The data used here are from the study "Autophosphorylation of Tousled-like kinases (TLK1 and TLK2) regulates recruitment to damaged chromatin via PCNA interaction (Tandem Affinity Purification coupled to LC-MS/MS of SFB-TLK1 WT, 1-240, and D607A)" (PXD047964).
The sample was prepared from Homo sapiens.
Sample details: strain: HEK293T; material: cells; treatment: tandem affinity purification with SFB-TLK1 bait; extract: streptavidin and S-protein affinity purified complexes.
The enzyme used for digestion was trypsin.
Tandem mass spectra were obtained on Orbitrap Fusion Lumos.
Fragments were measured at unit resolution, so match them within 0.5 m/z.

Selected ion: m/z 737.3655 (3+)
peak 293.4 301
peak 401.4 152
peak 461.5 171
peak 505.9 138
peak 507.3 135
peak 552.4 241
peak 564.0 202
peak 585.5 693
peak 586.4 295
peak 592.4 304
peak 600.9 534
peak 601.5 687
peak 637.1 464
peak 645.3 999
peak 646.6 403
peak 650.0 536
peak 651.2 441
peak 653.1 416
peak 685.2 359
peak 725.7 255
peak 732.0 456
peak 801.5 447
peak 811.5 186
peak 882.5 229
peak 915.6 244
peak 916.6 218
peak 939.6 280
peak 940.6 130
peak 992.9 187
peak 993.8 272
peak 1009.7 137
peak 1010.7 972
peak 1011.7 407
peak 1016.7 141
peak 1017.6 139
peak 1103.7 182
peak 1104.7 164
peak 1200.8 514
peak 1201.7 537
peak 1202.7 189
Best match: KPPTANNSQAPSTNSEPK[Carboxymethyl]QR
Match probability: 0.35
Annotated peaks:
y10+++: 401.4
y10++: 601.5
y11++: 637.1
y14++: 801.5
y18++: 992.9
b19-H2O++ or b10: 1009.7
y10: 1201.7
y10 isotope: 1202.7